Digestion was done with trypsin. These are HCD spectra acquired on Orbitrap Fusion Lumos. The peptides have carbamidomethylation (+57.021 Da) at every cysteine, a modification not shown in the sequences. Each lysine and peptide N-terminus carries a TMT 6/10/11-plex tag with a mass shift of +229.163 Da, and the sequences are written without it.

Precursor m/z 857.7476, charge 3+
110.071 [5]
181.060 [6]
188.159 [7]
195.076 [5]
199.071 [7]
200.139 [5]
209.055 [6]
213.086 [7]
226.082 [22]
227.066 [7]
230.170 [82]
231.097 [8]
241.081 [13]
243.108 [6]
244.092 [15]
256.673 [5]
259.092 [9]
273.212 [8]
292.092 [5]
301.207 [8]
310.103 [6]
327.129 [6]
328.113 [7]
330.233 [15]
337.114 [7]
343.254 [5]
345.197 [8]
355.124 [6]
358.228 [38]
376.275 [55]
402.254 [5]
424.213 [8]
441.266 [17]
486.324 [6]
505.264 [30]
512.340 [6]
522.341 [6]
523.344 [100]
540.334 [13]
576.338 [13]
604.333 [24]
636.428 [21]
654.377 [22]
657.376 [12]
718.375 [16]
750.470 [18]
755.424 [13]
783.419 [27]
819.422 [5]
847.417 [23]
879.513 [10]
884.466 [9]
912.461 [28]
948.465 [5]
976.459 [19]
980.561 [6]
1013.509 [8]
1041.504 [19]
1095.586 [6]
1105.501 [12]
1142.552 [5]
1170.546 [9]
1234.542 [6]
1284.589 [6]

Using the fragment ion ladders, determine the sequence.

Since the precursor at m/z 857.7476 has charge 3+, its neutral mass is 2570.221 Da.

Take water plus a proton (19.018) as the start and read the y series from the C-terminus:
y1 376.275: +357.257 = K(+229.16)
y2 523.344: +147.069 = F
y3 636.428: +113.084 = L/I
y4 750.470: +114.042 = N
y5 879.513: +129.043 = E
y6 980.561: +101.048 = T
y7 1095.586: +115.025 = D
Remaining mass between the last y ion and MH+: 1475.64 = a gap, not read here

From the N-terminus, the b series, with one proton (1.007) as its origin:
b1 358.228: +357.221 = Q with the terminal +229.16
b2 505.264: +147.036 = M(+15.99)
b3 604.333: +99.069 = V
b4 718.375: +114.042 = N
b5 847.417: +129.042 = E
b6 976.459: +129.042 = E
b7 1105.501: +129.042 = E
b8 1234.542: +129.041 = E

Across the two ladders, b 1234.542 to the complement of y 1095.586: 242.11 = a gap that may be E + L/I, or N + Q (this step gives no order)

From these steps alone: QM[Oxidation]VNEEEE(242.11 Da)DTENLFK. Each L may be isoleucine.

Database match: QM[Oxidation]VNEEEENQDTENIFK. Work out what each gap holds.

242.11: NQ, 242.102 by calculation
The peptide's calculated mass is 2570.221 Da.

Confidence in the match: firm
Annotated peaks: {"int TE-H2O": 213.086, "int NE-H2O": 226.082, "cleaved tag": 230.170, "int TE": 231.097, "int EE-H2O": 241.081, "int NQ": 243.108, "int NE": 244.092, "int EE": 259.092, "a1": 330.233, "b1": 358.228, "y1": 376.275, "b2-CH4SO": 441.266, "b2": 505.264, "y2": 523.344, "b3-CH4SO": 540.334, "a3": 576.338, "b3": 604.333, "y3": 636.428, "b4-CH4SO": 654.377, "b4": 718.375, "y4": 750.470, "b5-CH4SO": 783.419, "a5": 819.422, "b5": 847.417, "y5": 879.513, "b6-CH4SO": 912.461, "a6": 948.465, "b6": 976.459, "y6": 980.561, "b7-CH4SO": 1041.504, "y7": 1095.586, "b7": 1105.501, "b8-CH4SO": 1170.546, "b8": 1234.542, "b9-CH4SO": 1284.589}